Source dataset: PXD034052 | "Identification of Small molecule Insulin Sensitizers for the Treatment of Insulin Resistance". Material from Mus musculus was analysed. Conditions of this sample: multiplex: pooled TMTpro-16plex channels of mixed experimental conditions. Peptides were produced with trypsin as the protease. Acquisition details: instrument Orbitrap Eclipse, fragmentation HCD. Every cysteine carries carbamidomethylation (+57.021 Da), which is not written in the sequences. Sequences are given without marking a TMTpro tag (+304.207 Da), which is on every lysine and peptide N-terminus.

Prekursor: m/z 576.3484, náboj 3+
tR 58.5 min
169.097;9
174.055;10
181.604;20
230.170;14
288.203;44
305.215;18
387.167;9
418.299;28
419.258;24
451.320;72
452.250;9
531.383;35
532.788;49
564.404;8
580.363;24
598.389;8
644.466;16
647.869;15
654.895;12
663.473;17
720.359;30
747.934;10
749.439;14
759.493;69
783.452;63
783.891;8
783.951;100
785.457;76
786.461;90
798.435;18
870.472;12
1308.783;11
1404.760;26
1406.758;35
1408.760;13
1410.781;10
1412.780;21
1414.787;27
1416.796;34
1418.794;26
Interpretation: NPQAVLDVLK + a sodium ion in place of a proton (+21.982 Da) (site open) 35%; alternatively ILLLNEM(+15.99)EK 25%
More than one sequence is compatible with the scan.
Ion assignments (top candidate):
305.22 cleaved tag
419.26 b1
451.32 y1
564.40 y2
654.90 y9++
663.47 y3
783.45 y4-NH3
1308.78 y9